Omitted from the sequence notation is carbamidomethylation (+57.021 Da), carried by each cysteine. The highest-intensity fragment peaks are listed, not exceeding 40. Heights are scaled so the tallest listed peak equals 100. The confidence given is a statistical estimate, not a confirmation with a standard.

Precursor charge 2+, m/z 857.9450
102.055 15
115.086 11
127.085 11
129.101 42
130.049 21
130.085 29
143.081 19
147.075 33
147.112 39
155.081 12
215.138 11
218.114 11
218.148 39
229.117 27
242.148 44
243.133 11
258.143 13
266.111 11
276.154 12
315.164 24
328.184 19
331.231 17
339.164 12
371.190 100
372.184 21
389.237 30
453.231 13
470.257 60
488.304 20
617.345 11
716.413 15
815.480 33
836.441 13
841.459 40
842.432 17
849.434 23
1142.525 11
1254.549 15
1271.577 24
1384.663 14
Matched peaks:
- immonium E, 102.06
- y1-H2O, 129.10
- y1-NH3, 130.09
- y1, 147.11
- y2, 218.15
- y3, 331.23
- b7, 842.43
- precursor-NH3++, 849.43
- b10, 1142.53
- b11-NH3, 1254.55
- b11, 1271.58
- b12, 1384.66
Rank 1: (+43.01)-ASELRELGNEELLAK
Probability correct: 30%
Close rivals: something unlisted (prob. 70%)
Measured neutral mass: 1713.875 Da

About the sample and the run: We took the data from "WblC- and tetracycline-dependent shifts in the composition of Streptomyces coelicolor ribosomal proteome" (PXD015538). The material is from Streptomyces coelicolor A3(2). Digestion enzyme: trypsin. Acquired on Q Exactive with HCD.